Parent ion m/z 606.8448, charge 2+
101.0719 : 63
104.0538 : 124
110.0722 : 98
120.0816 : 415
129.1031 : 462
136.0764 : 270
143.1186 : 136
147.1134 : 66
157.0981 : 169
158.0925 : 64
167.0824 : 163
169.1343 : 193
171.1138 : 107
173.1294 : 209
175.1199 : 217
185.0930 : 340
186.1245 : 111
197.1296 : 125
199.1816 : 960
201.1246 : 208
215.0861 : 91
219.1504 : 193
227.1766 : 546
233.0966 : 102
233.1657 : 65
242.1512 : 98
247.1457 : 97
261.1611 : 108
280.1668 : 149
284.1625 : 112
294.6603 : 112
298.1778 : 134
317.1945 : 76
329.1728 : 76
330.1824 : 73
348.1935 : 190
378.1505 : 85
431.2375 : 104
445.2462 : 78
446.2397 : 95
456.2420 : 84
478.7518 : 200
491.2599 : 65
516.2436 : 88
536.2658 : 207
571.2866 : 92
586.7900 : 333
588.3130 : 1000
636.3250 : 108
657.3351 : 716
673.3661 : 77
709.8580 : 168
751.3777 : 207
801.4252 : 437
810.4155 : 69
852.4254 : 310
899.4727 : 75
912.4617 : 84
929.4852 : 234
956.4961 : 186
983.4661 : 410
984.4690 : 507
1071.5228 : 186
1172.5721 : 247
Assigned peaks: 175.1199 [y1 +R], 317.1945 [y3 +AA], 446.2397 [y4 +E], 673.3661 [y6 +NI], 801.4252 [y8 +GA], 929.4852 [y9 +Q], 171.1138 [b2 +GL], 158.0925 [y1-NH3], 912.4617 [y9-NH3], 456.2420 [y9-H2O 2+], 143.1186 [a2], 101.0719 [Imm-Q]
Proposed peptide: GLIQGANIEAAR - strong
PTMs: none | Molecular formula: C51H89N17O17 | Monoisotopic mass: 1211.6622 Da | Matched intensity: 13% | Bonds covered: 7 of 11 | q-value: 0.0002 | Protein's organism: Candida albicans | Neutral mass: 1211.675 Da
Further peaks fit a co-eluting peptide: LIMTYPASTGR [z=2] - 227.1766 [b2], 491.2599 [y5], 588.3130 [y6], 751.3777 [y7], 852.4254 [y8], 983.4661 [y9]

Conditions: Sampled organism(s): Candida albicans. The sample: material: isolated mitochondria; extract: FASP trypsin digest. Proteolysis: trypsin. MS2 spectra: HCD, acquired on LTQ Orbitrap Elite.